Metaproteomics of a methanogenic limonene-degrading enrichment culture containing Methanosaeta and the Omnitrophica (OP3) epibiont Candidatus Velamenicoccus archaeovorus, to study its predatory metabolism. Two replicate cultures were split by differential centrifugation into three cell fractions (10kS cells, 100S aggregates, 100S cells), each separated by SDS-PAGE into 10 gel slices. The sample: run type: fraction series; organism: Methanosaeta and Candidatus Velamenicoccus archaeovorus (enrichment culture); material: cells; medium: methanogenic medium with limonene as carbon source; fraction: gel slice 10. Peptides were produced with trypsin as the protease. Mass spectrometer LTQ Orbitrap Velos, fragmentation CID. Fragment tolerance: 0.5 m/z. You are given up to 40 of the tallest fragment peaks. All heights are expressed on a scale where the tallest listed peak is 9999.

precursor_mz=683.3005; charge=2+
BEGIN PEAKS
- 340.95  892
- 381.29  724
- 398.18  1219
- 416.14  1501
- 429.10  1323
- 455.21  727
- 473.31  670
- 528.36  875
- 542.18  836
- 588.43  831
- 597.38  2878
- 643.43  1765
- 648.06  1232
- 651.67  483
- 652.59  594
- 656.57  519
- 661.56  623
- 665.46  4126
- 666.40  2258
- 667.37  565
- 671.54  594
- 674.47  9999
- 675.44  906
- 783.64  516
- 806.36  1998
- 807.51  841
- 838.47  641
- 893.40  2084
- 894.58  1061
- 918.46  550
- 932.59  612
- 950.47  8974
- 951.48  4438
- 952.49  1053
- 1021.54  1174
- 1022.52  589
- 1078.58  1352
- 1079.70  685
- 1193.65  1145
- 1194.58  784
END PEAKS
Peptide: ATDGAGSYDFYAK (99%)
PTMs: none
Formula: C61H84N14O22
Cleavages seen: 10 of 12
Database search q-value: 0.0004
Residues whose order the peaks leave open: Y11-K13
Ion assignments: 381.29 = y3 | 398.18 = b5-H2O | 416.14 = b5 | 455.21 = b6-H2O | 473.31 = b6 | 528.36 = y4 | 542.18 = b7-H2O | 588.43 = y11-H2O++ | 597.38 = y11++ | 643.43 = y5 | 648.06 = y12++ | 674.47 = prec-H2O++ | 806.36 = y6 | 807.51 = y6 M+1 | 838.47 = b9 | 893.40 = y7 | 894.58 = y7 M+1 | 932.59 = y8-H2O | 950.47 = y8 | 951.48 = y8 M+1 | 1021.54 = y9 | 1022.52 = y9 M+1 | 1078.58 = y10 | 1079.70 = y10 M+1 | 1193.65 = y11 | 1194.58 = y11 M+1